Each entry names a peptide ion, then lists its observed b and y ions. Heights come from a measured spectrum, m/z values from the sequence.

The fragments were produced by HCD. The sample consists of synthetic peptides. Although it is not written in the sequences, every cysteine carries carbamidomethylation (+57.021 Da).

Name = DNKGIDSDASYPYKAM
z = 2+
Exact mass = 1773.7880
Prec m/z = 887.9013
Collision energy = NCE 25
# Product m/z,Abundance,annotation
349.190,315,y3
358.172,105,b3
415.194,158,b4
512.254,53,y4
528.278,263,b5
609.307,999,y5
643.305,315,b6
772.370,158,y6
773.366,421,y14^2
777.857,105,b14^2
813.376,736,b15^2
830.388,736,y15^2
845.364,158,b8
859.402,105,y7
916.401,53,b9
930.439,158,y8
1003.433,105,b10
1045.466,53,y9
1132.498,263,y10
1166.496,526,b11
1247.525,315,y11
1360.609,53,y12
1417.630,368,y13
1426.612,158,b13

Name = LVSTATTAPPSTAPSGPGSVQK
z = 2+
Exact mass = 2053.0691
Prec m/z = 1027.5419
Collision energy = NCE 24
# Product m/z,Abundance,annotation
472.277,20,b5
573.324,20,b6
615.346,10,y6
655.341,100,y14^2
672.367,10,y7
674.372,20,b7
745.409,110,b8
856.452,100,y9
927.489,40,y10
1028.537,10,y11
1198.631,10,b13
1212.622,40,y13
1309.675,999,y14
1380.712,100,y15
1481.759,50,y16
1582.807,40,y17

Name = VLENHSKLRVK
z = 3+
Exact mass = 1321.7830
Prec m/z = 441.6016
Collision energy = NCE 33
# Product m/z,Abundance,annotation
147.113,40,y1
213.160,80,b2
246.181,30,y2
365.750,20,y6^2
402.282,90,y3
434.280,290,y7^2
491.301,320,y8^2
515.366,170,y4
539.312,70,b9^2
555.823,629,y9^2
612.365,999,y10^2
643.461,190,y5
730.493,410,y6
867.552,100,y7
981.595,50,y8

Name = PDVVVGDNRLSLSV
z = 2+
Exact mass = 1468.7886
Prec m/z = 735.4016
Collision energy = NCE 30
# Product m/z,Abundance,annotation
118.086,40,y1
205.118,130,y2
213.087,699,b2
312.155,999,b3
411.224,539,b4
510.292,120,b5
533.288,70,b10^2
576.804,60,b11^2
633.346,50,b12^2
788.462,210,y7
903.489,90,y8
960.511,849,y9
1059.579,859,y10
1158.648,320,y11
1257.716,150,y12
1372.743,70,y13

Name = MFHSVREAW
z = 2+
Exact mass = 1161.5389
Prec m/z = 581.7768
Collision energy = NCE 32
# Product m/z,Abundance,annotation
205.097,100,y1
276.134,20,y2
279.116,30,b2
416.175,170,b3
442.722,919,y7^2
444.213,40,b7^2
479.732,40,b8^2
503.207,30,b4
516.257,130,y8^2
561.278,90,y4
660.346,170,y5
747.378,999,y6
758.377,20,b6
884.437,509,y7
887.419,20,b7
958.456,40,b8
1031.506,100,y8

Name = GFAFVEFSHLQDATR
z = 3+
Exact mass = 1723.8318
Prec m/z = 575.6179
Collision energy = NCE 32
# Product m/z,Abundance,annotation
175.119,150,y1
205.097,999,b2
276.134,579,b3
276.167,50,y2
347.204,330,y3
420.720,330,y7^2
423.203,60,b4
462.231,160,y4
464.236,250,y8^2
522.271,40,b5
537.770,390,y9^2
568.282,10,b10^2
590.289,360,y5
602.291,559,y10^2
651.826,729,y11^2
703.373,380,y6
725.360,360,y12^2
760.878,320,y13^2
840.432,220,y7
927.464,260,y8
1074.533,170,y9
1203.575,120,y10
1302.644,30,y11

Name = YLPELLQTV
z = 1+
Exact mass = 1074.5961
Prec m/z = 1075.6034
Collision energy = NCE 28
# Product m/z,Abundance,annotation
118.086,20,y1
219.134,30,y2
277.155,90,b2
347.193,110,y3
374.207,20,b3
460.277,50,y4
503.250,290,b4
573.361,60,y5
616.334,679,b5
702.403,10,y6
729.418,539,b6
799.456,999,y7
857.477,210,b7
912.540,30,y8
958.524,120,b8

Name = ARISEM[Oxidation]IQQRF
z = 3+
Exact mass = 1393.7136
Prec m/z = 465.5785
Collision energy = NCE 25
# Product m/z,Abundance,annotation
166.086,40,y1
228.146,60,b2
279.156,50,b5^2
289.656,70,y4^2
322.187,110,y2
341.230,70,b3
346.198,80,y5^2
352.673,669,b6^2
409.215,60,b7^2
419.716,50,y6^2
428.262,100,b4
450.246,679,y3
473.245,20,b8^2
557.304,460,b5
578.305,999,y4
615.325,50,b10^2
691.389,290,y5
704.340,629,b6
817.424,90,b7

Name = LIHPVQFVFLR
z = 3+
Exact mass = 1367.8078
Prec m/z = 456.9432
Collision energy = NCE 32
# Product m/z,Abundance,annotation
175.119,250,y1
218.139,20,y3^2
227.175,20,b2
267.674,10,y4^2
280.681,20,b5^2
288.203,140,y2
344.711,70,b6^2
364.234,450,b3
418.245,80,b7^2
435.271,999,y3
461.287,30,b4
534.340,410,y4
560.355,210,b5
681.408,380,y5
688.414,250,b6
809.467,40,y6
835.482,110,b7
1005.588,40,y8

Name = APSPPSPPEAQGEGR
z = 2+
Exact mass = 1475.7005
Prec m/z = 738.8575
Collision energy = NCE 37
# Product m/z,Abundance,annotation
169.097,110,b2
175.119,20,y1
232.140,100,y2
256.129,80,b3
353.182,50,b4
418.204,40,y4
422.201,70,y8^2
470.728,669,y9^2
514.244,40,y10^2
537.267,30,b6
546.263,30,y5
562.770,60,y11^2
611.297,999,y12^2
617.300,130,y6
746.343,40,y7
843.396,270,y8
940.448,639,y9
1027.480,250,y10
1124.533,649,y11
1221.586,130,y12
1308.618,180,y13

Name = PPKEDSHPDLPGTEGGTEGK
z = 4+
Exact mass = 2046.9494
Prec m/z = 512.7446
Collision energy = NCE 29
# Product m/z,Abundance,annotation
147.113,50,y1
204.134,290,y2
217.616,20,y4^2
274.637,30,y6^2
333.177,100,y3
335.154,10,b9^3
339.159,30,y7^2
372.849,20,b10^3
389.682,30,y8^2
396.188,170,b7^2
405.200,20,b11^3
434.225,70,y4
444.714,20,b8^2
457.889,40,b13^3
491.246,210,y5
502.228,370,b9^2
548.267,999,y6
558.770,759,b10^2
567.277,130,b5
607.296,60,b11^2
629.302,30,y13^2
635.807,480,b12^2
677.310,679,y7
686.331,200,b13^2
750.852,50,b14^2
778.358,20,y8
791.368,210,b7
798.860,30,y16^2
835.379,20,y9
1003.448,50,b9
1116.532,80,b10

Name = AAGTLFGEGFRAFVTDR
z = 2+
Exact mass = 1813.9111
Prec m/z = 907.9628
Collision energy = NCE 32
# Product m/z,Abundance,annotation
143.081,50,b2
175.119,999,y1
200.103,40,b3
290.146,60,y2
301.151,180,b4
391.194,90,y3
414.235,70,b5
490.262,80,y4
534.783,250,y9^2
627.815,40,y11^2
637.330,70,y5
701.349,60,y12^2
708.367,100,y6
757.891,50,y13^2
836.926,60,y15^2
872.444,40,y16^2
1107.558,70,b11
1325.664,60,b13
1424.732,40,b14
1640.807,390,b16